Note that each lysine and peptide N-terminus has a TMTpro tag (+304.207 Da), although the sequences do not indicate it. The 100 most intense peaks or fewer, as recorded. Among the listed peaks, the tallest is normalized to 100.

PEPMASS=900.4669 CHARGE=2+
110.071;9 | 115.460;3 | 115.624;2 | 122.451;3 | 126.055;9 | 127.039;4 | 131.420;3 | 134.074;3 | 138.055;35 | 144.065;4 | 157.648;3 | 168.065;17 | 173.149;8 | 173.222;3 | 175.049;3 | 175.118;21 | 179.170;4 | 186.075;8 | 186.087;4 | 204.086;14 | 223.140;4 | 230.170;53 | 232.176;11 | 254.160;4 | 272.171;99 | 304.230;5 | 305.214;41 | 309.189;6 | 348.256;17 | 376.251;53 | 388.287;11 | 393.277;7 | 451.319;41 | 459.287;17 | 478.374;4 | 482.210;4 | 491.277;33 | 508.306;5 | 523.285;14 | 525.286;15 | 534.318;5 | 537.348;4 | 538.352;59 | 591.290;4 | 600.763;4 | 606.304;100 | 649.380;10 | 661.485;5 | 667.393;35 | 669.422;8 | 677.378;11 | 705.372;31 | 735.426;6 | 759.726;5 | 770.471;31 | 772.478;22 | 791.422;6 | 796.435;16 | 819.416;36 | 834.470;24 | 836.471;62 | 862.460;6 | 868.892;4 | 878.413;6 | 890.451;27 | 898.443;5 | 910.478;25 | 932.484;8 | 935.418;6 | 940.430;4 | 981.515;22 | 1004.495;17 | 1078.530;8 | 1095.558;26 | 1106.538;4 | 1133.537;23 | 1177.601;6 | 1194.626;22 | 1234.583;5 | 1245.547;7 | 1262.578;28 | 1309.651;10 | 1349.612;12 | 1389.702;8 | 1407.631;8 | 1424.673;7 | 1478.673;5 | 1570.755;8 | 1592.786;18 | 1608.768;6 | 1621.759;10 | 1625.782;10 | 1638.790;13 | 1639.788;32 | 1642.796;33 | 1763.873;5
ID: ADDVNANEESK
Estimated confidence: 99%
Other contenders: none
Modified residues: only the fixed ones
Monoisotopic mass: 1798.9194 Da
Precursor mass error: -0.1 ppm
Share of listed intensity explained: 49%
Bonds covered: 10 of 10
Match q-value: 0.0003
Species: Mus musculus
Observed mass: 1798.919 Da
Order not fixed by the main ion series: none
Interpreted peaks: 451.32 y1 | 538.35 y2 | 667.39 y3 | 796.44 y4 | 910.48 y5 | 981.52 y6 | 1095.56 y7 | 1194.63 y8 | 1309.65 y9 | 1424.67 y10 | 376.25 b1 | 491.28 b2 | 606.30 b3 | 705.37 b4 | 819.42 b5 | 890.45 b6 | 1004.50 b7 | 1133.54 b8 | 1262.58 b9 | 1349.61 b10 | 649.38 y3-H2O | 1078.53 y7-NH3 | 1177.60 y8-NH3 | 1245.55 b9-NH3 | 348.26 a1 | 677.38 a4 | 791.42 a5 | 862.46 a6 | 1234.58 a9 | 186.09 internal NA | 305.21 whole tag

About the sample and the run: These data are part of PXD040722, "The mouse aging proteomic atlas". Taxon: Mus musculus. Conditions of this sample: strain: C57BL/6J; genotype: wild type; mixed in run: ages 6, 15, 24 and 30 months. Digestion enzyme: trypsin. Measurements were performed with Orbitrap Fusion Lumos as the instrument.